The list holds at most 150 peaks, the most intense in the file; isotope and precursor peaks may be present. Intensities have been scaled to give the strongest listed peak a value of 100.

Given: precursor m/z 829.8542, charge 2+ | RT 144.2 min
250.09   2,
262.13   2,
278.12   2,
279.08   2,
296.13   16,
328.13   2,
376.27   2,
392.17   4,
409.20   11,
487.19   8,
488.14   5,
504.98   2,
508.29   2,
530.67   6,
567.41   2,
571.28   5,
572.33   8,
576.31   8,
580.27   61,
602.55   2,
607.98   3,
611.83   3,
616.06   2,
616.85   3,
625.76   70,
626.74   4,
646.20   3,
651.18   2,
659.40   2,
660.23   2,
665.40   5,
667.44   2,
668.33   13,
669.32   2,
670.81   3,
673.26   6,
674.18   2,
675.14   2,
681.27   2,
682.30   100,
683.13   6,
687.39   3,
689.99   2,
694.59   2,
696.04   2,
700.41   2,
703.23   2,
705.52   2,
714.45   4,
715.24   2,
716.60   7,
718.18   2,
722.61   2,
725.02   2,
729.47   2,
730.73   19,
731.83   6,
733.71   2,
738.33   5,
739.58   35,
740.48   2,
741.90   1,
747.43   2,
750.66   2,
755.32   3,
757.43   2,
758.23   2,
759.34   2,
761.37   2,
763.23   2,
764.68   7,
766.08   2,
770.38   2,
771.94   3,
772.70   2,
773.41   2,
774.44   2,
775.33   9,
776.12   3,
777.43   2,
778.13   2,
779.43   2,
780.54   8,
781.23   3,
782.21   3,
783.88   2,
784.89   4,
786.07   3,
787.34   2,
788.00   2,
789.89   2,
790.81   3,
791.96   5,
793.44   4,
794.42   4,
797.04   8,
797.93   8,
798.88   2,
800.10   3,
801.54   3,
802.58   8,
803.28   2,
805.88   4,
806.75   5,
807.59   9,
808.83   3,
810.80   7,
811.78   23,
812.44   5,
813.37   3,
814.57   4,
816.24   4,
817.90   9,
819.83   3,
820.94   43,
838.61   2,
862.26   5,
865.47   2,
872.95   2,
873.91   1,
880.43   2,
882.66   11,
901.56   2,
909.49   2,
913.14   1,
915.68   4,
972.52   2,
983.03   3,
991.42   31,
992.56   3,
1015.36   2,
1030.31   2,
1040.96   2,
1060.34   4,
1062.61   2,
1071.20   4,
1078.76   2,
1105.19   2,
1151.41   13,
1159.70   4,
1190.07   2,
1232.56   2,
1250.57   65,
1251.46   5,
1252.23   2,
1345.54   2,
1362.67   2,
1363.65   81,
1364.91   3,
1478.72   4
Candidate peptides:
  [TMT6plex]-GEDDESEC[Carbamidomethyl]VINY (prob. 0.99)
Modified residues: a TMT 6/10/11-plex tag on the N-terminus and carbamidomethylation on C8
Calculated mass: 1657.6980 Da
Error: -2.5 ppm
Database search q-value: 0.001
Protein: Cytosolic 10-formyltetrahydrofolate dehydrogenase (Aldh1l1, P28037)
Taxon: Rattus norvegicus
Peak labels: 296.13 y2+ | 409.20 y3+ | 668.33 y5+ | 646.20 b4+ | 775.33 b5+ | 991.42 b7+ | 1151.41 b8+ | 1250.57 b9+ | 1363.65 b10+ | 279.08 y2-NH3+ | 392.17 y3-NH3+ | 1232.56 b9-H2O+ | 1345.54 b10-H2O+ | 747.43 a5+ | 820.94 p-H2O++ | 669.32 y5+ iso1 | 992.56 b7+ iso1 | 1251.46 b9+ iso1

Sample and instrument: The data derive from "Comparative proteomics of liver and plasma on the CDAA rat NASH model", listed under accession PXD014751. The sample analysed here came from Rattus norvegicus. Experimental condition: strain: Han Wistar (RjHan:WI); time: 12 weeks on diet; diet: CDAA and CSAA animals mixed in one TMT plex. Proteolysis: trypsin. Acquisition details: instrument Orbitrap Fusion Lumos, fragmentation CID. Expect fragment mass errors of up to 0.5 m/z.